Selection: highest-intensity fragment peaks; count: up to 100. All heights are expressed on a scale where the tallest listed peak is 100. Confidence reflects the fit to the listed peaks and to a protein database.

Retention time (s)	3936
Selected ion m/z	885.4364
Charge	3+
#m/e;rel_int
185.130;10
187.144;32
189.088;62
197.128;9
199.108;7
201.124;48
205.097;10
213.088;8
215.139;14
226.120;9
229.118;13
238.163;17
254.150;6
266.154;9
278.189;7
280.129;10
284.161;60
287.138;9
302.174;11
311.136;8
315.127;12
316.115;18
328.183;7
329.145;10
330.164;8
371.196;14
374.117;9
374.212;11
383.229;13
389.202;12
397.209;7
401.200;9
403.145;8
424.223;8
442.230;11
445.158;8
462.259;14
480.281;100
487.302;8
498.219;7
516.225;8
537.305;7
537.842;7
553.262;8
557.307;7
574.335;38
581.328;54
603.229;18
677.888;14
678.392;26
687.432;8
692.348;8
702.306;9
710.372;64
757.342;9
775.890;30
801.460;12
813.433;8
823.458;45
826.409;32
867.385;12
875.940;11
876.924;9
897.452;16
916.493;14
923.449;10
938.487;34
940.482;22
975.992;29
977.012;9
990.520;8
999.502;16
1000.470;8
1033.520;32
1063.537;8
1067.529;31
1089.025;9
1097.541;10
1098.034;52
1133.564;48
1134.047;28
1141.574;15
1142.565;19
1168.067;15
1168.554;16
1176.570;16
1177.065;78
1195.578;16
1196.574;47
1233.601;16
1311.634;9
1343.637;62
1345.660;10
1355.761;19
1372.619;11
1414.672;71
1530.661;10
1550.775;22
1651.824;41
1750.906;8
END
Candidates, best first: {"TSLSAEDAEVTK(+8)AFEEDIETPPTR(+10)": "99%"}
Modified residues: a heavy SILAC label on K12 and a heavy SILAC label on R24 | Mass error: +5.6 ppm | Backbone bonds with an ion: 21 of 23 | Source protein: Chromodomain-helicase-DNA-binding protein 7 (CHD7, Q9P2D1) | Neutral mass: 2653.287 Da
Peak labels: 185.130 (y1), 383.229 (y3), 480.281 (y4), 581.328 (y5), 710.372 (y6), 823.458 (y7), 938.487 (y8), 1067.529 (y9), 1196.574 (y10), 1343.637 (y11), 1414.672 (y12), 1550.775 (y13), 775.890 (y13²⁺), 1651.824 (y14), 826.409 (y14²⁺), 1750.906 (y15), 875.940 (y15²⁺), 940.482 (y16²⁺), 975.992 (y17²⁺), 1033.520 (y18²⁺), 1098.034 (y19²⁺), 1133.564 (y20²⁺), 1177.065 (y21²⁺), 1233.601 (y22²⁺), 189.088 (b2), 302.174 (b3), 389.202 (b4), 1311.634 (b13), 692.348 (y6-H2O), 1089.025 (y19-H2O²⁺), 1168.067 (y21-H2O²⁺), 1168.554 (y21-NH3²⁺), 284.161 (b3-H2O), 371.196 (b4-H2O), 442.230 (b5-H2O), 757.342 (b8-H2O), 199.108 (internal TP), 201.124 (internal SL), 229.118 (internal EV), 238.163 (internal TK(+8)), 316.115 (internal AED), 330.164 (internal EVT), 374.117 (internal EED), 397.209 (internal TPPT), 403.145 (internal SAED), 445.158 (internal EDAE)

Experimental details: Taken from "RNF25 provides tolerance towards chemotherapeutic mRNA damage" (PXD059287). The material is from Homo sapiens. The study asks how cells tolerate RNA damage caused by the chemotherapeutic nucleoside analogue azacytidine, and identifies RNF25 as a resistance factor and GCN1/GCN2 as mediators of the integrated stress response. Triple-SILAC-labelled HAP1 cells of different genotypes (control AAVS, RNF25, GCN1 or GCN2 knockout) were treated with cytidine or azacytidine for 4 hours. Labels were pooled, and ubiquitylome (diGly) and phosphoproteome enrichments were analysed. The sample: strain: HAP1; material: cells; dose: 5 µM; time: 4 hours; extract: diGly (ubiquitin remnant) peptide enrichment. For digestion, trypsin was used. Precursors were fragmented using HCD; instrument: Q Exactive Plus.